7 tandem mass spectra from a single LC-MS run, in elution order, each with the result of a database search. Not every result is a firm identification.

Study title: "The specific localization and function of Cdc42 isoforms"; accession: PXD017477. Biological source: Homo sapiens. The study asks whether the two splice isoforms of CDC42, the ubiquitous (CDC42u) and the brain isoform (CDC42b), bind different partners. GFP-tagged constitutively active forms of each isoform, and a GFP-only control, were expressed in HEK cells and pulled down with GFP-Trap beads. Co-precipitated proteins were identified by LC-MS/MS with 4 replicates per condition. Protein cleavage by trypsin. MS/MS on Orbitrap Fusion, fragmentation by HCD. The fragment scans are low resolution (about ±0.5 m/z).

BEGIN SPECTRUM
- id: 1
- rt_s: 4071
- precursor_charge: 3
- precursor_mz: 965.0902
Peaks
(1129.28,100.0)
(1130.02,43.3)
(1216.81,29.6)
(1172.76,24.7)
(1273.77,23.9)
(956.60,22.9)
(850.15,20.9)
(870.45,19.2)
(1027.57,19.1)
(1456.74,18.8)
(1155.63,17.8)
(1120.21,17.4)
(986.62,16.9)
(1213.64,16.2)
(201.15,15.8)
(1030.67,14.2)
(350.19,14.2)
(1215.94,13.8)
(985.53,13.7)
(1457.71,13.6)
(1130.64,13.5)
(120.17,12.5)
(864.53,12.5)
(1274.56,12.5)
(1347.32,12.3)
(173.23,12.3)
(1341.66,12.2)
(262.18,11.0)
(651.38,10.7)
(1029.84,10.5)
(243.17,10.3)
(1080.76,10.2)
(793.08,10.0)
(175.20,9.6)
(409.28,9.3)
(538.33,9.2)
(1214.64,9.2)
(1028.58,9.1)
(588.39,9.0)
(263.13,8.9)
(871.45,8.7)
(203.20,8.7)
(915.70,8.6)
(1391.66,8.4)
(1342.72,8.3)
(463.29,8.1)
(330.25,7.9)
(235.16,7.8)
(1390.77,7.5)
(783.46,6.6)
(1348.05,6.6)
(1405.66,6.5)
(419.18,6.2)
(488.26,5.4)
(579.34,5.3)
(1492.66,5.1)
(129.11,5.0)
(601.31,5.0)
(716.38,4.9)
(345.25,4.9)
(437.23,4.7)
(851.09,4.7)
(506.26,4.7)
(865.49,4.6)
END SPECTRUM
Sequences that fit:
1. LSFDSSPTSSTD[-18.0106]GHSSYGLDSGFCTISR (prob. 15%)
2. LSFDSSPTSS[-18.0106]TDGHSSYGLDSGFCTISR (prob. 10%)
3. LSFDSSPTSST[-18.0106]DGHSSYGLDSGFCTISR (prob. 10%)
4. something else (prob. 65%)
Peak assignments, taking the likeliest candidate: 120.17 is imm. F, 173.23 is a2, 175.20 is y1, 201.15 is b2, 262.18 is y2, 330.25 is b3-H2O, 463.29 is b4, 579.34 is y5, 716.38 is b7-H2O, 783.46 is y7, 870.45 is y8, 871.45 is y8 iso1, 985.53 is y9, 986.62 is y19²⁺, 1029.84 is y20²⁺, 1080.76 is y21²⁺, 1120.21 is y22-H2O²⁺, 1129.28 is y22²⁺, 1155.63 is y11, 1172.76 is y23²⁺, 1215.94 is y24²⁺, 1273.77 is y25²⁺, 1347.32 is y26²⁺, 1390.77 is y27²⁺, 1405.66 is y13, 1492.66 is y14

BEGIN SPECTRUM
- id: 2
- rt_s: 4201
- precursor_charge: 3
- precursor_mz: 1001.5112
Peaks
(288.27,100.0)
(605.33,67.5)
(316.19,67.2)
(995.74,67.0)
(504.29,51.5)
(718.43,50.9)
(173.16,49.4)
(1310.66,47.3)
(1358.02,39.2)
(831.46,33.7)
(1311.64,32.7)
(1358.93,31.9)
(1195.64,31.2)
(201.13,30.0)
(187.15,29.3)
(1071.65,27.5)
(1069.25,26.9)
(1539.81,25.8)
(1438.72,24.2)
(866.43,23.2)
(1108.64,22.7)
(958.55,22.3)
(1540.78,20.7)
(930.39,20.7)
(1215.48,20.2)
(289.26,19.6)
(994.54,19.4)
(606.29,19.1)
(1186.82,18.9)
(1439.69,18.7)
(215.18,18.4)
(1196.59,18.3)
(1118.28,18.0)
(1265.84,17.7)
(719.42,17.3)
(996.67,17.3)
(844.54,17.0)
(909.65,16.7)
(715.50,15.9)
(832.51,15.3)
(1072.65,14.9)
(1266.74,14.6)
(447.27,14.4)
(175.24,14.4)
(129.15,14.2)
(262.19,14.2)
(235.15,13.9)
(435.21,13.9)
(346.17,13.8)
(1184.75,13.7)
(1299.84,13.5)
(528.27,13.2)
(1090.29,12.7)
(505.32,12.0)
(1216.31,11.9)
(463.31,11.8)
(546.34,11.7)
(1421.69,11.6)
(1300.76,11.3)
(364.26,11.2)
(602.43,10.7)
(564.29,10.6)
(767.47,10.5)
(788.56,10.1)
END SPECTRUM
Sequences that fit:
1. TLEQTGHVSSEN[Deamidated]KYQDILNEIAKDIR (prob. 55%)
2. TLEQTGHVSSENKYQDILNEIAKDIR via the M+1 peak (prob. 20%)
3. TLEQTGHVSSENKYQ[Deamidated]DILNEIAKDIR (prob. 15%)
Peak assignments, taking the likeliest candidate: 175.24 is y1, 187.15 is a2, 215.18 is b2, 288.27 is y2, 316.19 is a3, 602.43 is y5, 715.50 is y6, 767.47 is b7, 788.56 is b14²⁺, 844.54 is y7, 866.43 is b8, 930.39 is y24³⁺, 958.55 is y8, 995.74 is p-H2O³⁺, 1069.25 is y18²⁺, 1071.65 is y9, 1072.65 is y9 iso1, 1184.75 is y10, 1215.48 is y21²⁺, 1299.84 is y11, 1358.02 is b24²⁺

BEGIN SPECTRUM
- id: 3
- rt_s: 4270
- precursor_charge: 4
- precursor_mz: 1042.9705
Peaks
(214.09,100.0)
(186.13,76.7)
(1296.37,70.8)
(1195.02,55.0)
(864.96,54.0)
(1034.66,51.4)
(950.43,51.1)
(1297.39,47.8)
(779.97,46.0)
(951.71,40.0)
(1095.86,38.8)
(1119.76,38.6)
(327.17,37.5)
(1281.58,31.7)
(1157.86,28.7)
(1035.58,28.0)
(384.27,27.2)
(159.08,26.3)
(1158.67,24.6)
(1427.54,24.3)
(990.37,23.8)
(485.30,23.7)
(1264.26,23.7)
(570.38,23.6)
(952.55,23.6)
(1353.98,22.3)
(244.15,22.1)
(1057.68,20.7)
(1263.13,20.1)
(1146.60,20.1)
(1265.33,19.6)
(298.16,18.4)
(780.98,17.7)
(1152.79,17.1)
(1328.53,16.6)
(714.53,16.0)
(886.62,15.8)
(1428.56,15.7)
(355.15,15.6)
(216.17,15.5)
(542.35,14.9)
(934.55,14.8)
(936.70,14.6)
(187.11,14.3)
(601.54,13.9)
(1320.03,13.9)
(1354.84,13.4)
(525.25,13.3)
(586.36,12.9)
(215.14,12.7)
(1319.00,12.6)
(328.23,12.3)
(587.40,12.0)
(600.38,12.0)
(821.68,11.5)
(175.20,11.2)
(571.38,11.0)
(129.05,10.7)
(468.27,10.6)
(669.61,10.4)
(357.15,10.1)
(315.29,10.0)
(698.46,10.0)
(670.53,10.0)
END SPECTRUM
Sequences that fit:
1. NVLGWQDANSTEFDPTTSHPVVVDMPEHNPGQM[Oxidation]GGTMR via the M+1 peak (prob. 55%)
2. NVLGWQDAN[Deamidated]STEFDPTTSHPVVVDMPEHNPGQM[Oxidation]GGTMR (prob. 20%)
3. NVLGWQDANSTEFDPTTSHPVVVDMPEHN[Deamidated]PGQM[Oxidation]GGTMR (prob. 5%)
4. NVLGWQ[Deamidated]DANSTEFDPTTSHPVVVDMPEHNPGQM[Oxidation]GGTMR (prob. 5%)
5. something else (prob. 15%)
Peak assignments, taking the likeliest candidate: 159.08 is imm. W, 175.20 is y1, 186.13 is a2, 214.09 is b2, 327.17 is b3, 384.27 is b4, 542.35 is a5, 570.38 is b5, 571.38 is b5 iso1, 601.54 is y11²⁺, 698.46 is b6, 714.53 is y13²⁺, 779.97 is y14²⁺, 936.70 is y17²⁺, 950.43 is y9, 951.71 is y26³⁺, 1034.66 is y19²⁺, 1057.68 is y29³⁺, 1095.86 is y30³⁺, 1146.60 is y21²⁺, 1281.58 is y35³⁺, 1296.37 is y24²⁺, 1319.00 is y36³⁺, 1353.98 is y25²⁺, 1427.54 is y13, 1428.56 is y13 iso1

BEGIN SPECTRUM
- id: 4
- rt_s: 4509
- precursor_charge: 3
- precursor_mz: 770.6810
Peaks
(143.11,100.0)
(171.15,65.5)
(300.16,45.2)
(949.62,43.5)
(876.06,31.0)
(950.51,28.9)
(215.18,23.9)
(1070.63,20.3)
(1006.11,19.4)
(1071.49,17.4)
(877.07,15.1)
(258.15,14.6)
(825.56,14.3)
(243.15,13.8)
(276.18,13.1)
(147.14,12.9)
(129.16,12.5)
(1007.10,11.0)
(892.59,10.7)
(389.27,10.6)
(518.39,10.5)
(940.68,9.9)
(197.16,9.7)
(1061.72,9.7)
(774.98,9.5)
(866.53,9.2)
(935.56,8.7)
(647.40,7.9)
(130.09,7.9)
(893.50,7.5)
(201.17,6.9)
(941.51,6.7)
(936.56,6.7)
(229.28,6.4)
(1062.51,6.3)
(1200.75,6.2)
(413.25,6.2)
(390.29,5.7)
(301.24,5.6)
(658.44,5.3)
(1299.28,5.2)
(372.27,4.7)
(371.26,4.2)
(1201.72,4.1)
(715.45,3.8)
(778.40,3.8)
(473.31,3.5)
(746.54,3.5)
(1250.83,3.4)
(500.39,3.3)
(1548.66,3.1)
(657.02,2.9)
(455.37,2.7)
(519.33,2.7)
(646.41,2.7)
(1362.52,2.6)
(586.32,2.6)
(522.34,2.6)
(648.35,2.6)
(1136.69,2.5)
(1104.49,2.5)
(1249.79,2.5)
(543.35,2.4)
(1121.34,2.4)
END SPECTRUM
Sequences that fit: none found

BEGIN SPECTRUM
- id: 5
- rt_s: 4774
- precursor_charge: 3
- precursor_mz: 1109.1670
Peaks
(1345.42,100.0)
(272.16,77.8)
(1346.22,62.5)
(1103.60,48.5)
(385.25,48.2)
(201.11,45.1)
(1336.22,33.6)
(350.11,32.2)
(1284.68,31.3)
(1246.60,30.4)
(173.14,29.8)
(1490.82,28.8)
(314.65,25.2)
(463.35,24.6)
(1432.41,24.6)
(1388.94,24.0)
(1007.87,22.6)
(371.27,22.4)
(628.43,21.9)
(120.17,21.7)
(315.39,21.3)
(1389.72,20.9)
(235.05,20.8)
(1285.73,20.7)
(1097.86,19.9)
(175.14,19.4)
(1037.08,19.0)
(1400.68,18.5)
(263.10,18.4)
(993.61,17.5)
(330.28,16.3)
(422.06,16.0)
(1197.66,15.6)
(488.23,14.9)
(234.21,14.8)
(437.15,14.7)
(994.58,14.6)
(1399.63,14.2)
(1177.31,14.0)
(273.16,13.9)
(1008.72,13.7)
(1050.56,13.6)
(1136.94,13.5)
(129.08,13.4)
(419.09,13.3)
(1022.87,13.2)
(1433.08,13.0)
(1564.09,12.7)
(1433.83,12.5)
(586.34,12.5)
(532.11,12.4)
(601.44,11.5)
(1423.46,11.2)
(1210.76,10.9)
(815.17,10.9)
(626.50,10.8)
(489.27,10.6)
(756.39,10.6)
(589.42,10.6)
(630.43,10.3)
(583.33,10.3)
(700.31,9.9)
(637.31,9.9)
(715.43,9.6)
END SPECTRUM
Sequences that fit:
1. LSFDSSPTSSTDGHSSYGLDSGFC[+47.9847]TISRLPR (prob. 35%)
2. something else (prob. 65%)
Peak assignments: 120.17 is imm. F, 173.14 is a2, 175.14 is y1, 201.11 is b2, 272.16 is y2, 330.28 is b3-H2O, 371.27 is y6²⁺, 385.25 is y3, 422.06 is y7²⁺, 463.35 is b4, 628.43 is y5, 637.31 is b6, 700.31 is y12²⁺, 993.61 is y8, 1022.87 is y18²⁺, 1197.66 is y10, 1284.68 is y11, 1285.73 is y11 iso1, 1336.22 is y25-H2O²⁺, 1345.42 is y25²⁺, 1388.94 is y26²⁺, 1399.63 is y12, 1432.41 is y27²⁺

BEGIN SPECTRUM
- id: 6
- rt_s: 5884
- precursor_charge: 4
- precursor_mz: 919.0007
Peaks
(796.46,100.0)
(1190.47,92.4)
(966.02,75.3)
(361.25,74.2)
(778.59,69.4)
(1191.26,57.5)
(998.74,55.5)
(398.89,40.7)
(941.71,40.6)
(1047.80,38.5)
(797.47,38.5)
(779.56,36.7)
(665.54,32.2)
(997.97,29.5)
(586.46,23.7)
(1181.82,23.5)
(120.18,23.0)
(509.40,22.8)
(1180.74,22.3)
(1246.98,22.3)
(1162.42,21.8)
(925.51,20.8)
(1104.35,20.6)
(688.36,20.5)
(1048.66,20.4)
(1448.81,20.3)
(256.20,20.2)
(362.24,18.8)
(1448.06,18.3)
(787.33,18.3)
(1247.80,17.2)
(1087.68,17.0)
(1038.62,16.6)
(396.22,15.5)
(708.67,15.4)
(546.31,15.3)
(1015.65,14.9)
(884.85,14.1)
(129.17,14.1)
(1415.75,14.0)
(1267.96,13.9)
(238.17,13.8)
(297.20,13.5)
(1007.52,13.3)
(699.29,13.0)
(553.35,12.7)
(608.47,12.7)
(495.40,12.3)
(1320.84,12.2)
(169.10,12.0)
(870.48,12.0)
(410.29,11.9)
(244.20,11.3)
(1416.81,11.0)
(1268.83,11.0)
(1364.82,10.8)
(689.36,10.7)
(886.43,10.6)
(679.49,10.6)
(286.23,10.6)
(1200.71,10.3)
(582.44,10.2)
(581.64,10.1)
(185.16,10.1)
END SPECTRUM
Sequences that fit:
1. LPAGAVVGIPASFLGDLVINTNHPVVIHGHTVDWR via the M+1 peak (prob. 35%)
2. LPAGAVVGIPASFLGDLVINTN[Deamidated]HPVVIHGHTVDWR (prob. 30%)
3. LPAGAVVGIPASFLGDLVIN[Deamidated]TNHPVVIHGHTVDWR (prob. 15%)
4. something else (prob. 20%)
Peak assignments, taking the likeliest candidate: 120.18 is imm. F, 361.25 is y2, 362.24 is y2 iso1, 410.29 is b5, 509.40 is b6, 608.47 is b7, 665.54 is b8, 708.67 is y12²⁺, 778.59 is b9, 779.56 is b9 iso1, 796.46 is y6-NH3, 797.47 is y6-NH3 iso1, 870.48 is y7, 941.71 is y16²⁺, 1007.52 is y8, 1015.65 is b12-H2O, 1038.62 is y18-H2O²⁺, 1047.80 is y18²⁺, 1104.35 is y19²⁺, 1180.74 is b13, 1190.47 is y21²⁺, 1246.98 is y22²⁺, 1267.96 is b26-H2O²⁺, 1415.75 is y12, 1416.81 is y12 iso1, 1448.06 is y26²⁺

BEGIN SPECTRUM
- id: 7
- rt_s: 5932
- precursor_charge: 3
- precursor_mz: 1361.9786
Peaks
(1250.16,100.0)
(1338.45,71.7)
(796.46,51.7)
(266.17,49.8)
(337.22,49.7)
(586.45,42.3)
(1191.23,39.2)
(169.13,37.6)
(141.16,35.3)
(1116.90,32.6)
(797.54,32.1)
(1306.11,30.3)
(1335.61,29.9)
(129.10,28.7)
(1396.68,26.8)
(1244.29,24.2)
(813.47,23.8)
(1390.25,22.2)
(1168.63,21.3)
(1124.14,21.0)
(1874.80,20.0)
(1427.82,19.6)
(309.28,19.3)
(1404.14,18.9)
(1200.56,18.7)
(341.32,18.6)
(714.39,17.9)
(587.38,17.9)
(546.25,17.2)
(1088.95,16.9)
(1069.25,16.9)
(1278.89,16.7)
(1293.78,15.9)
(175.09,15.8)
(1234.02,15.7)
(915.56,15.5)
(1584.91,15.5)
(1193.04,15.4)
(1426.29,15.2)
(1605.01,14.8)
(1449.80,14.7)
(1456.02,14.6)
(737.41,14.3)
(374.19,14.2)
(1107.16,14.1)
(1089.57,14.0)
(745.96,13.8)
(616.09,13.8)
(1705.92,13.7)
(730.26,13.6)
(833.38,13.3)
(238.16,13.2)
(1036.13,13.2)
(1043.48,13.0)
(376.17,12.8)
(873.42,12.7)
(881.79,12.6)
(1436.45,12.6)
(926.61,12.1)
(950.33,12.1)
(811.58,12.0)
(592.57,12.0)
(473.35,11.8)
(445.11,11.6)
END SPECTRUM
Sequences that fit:
1. APPAPGPASGGSGEVDELFDVKNAFYIGSYQQCINEAQR via the M+1 peak (prob. 85%)
2. something else (prob. 15%)
Peak assignments: 141.16 is a2, 169.13 is b2, 175.09 is y1, 238.16 is a3, 266.17 is b3, 309.28 is y5²⁺ or a4, 337.22 is b4, 374.19 is y3, 473.35 is b6-H2O, 730.26 is y6, 833.38 is y7, 926.61 is b20²⁺, 1089.57 is y9, 1116.90 is y19²⁺, 1278.89 is b26-H2O²⁺, 1306.11 is y37³⁺, 1338.45 is y38³⁺, 1396.68 is y12, 1426.29 is y24²⁺